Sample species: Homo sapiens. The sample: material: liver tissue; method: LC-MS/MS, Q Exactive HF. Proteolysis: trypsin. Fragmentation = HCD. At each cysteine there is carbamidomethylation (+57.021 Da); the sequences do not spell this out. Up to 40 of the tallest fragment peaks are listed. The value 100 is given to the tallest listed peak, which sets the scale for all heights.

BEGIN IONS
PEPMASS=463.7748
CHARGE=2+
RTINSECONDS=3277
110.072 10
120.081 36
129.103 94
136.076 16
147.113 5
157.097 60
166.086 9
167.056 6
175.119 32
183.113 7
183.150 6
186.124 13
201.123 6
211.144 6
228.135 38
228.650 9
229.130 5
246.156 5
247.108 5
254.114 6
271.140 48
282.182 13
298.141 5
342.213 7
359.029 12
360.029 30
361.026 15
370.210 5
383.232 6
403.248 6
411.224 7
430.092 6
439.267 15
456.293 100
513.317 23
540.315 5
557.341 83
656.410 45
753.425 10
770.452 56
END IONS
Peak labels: y1 175.12, y2 246.16, y4 456.29, y4 2+ 228.65, y5 557.34, y6 656.41, y7 770.45, b1 157.10, b2 271.14, b3 370.21, y2-NH3 229.13, y4-NH3 439.27, y5-NH3 540.32, y7-NH3 753.43, b2-NH3 254.11, a1 129.10, a3 342.21, int(VT-H2O) 183.11, int(PL-CO) 183.15, int(VT) 201.12, int(PL) 211.14, int(PLA) 282.18, int(TPLA) 383.23
Assignment: [Carbamyl]-LNVTPLAR (prob. 0.99)
Theoretical neutral mass: 925.5345 Da | Precursor error: +0.6 ppm | Bonds covered: 6 of 7 | Source protein: Acetyl-CoA acetyltransferase, mitochondrial (ACAT1, P24752) | Location: 304-311 | Taxon: Homo sapiens | Precursor neutral mass: 925.535 Da